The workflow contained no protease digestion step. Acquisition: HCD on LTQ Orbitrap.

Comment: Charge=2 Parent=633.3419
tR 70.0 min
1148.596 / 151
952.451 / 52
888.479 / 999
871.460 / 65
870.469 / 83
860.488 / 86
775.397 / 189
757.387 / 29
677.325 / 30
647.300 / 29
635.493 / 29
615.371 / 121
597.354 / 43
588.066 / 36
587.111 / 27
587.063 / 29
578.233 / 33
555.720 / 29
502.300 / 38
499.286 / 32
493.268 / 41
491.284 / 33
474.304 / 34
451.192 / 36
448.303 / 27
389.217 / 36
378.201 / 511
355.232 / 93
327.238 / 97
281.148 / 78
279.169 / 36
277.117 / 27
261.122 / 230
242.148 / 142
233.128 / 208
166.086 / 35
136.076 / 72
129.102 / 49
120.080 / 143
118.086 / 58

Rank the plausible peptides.
KLQEFELPYV (very high)

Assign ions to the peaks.
y1	118.086
y2	281.148
y3	378.201
y4	491.284
b4	499.286
b6	775.397
b7	888.479
b8^2	493.268
b9	1148.596
b6-H2O	757.387
b7-H2O	870.469
b7-NH3	871.460
a7	860.488
PY-CO internal	233.128
LQ internal	242.148
PY internal	261.122
EF internal	277.117
imm F	120.080
imm Y	136.076